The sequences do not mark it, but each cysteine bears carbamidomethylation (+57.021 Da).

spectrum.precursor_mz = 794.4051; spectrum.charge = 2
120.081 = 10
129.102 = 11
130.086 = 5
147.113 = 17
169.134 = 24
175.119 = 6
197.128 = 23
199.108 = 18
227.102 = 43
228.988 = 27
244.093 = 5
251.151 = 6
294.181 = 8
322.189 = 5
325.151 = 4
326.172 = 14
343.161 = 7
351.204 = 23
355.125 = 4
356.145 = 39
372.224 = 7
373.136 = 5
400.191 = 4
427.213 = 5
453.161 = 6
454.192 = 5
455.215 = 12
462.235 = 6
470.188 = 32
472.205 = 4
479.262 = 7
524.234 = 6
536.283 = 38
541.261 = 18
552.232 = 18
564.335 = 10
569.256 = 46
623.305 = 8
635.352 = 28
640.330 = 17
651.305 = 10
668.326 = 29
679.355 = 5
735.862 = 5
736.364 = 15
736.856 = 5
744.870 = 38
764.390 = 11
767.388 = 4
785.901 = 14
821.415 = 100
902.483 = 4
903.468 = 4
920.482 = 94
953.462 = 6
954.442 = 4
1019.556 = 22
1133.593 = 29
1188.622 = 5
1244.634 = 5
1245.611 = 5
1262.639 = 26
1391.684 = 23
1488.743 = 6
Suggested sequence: VPEENVVGEVGQGFK
Assignment confidence: very strong
Precursor mass error: +1.0 ppm
Backbone bonds with an ion: 14 of 14
Residues the ladder does not order: none
Assigned peaks: y1 = 147.113, y2 = 294.181, y3 = 351.204, y4 = 479.262, y5 = 536.283, y6 = 635.352, y7 = 764.390, y8 = 821.415, y9 = 920.482, y10 = 1019.556, y11 = 1133.593, y12 = 1262.639, y13 = 1391.684, y14 = 1488.743, y14(2+) = 744.870, b2 = 197.128, b3 = 326.172, b4 = 455.215, b5 = 569.256, b6 = 668.326, b7 = 767.388, b9 = 953.462, y1-H2O = 129.102, y1-NH3 = 130.086, y4-NH3 = 462.235, y9-H2O = 902.483, y12-H2O = 1244.634, y12-NH3 = 1245.611, y12-NH3(2+) = 623.305, y14-H2O(2+) = 735.862, y14-NH3(2+) = 736.364, b5-NH3 = 552.232, b6-NH3 = 651.305, a2 = 169.134, a5 = 541.261, a6 = 640.330, int. PE-CO = 199.108, int. PE = 227.102, int. EN = 244.093, int. ENV-H2O = 325.151, int. ENV = 343.161, int. EEN-H2O = 355.125, int. PEE = 356.145, int. EEN = 373.136, int. PEEN = 470.188, int. EENV = 472.205, imm(F) = 120.081

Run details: Sample conditions: organism: Metallosphaera javensis and Candidatus Micrarchaeota ARM-1; material: whole cells; treatment: co-culture with symbiont ARM-1. enzyme=trypsin. Spectra were acquired by HCD fragmentation; the instrument was Orbitrap Exploris 480.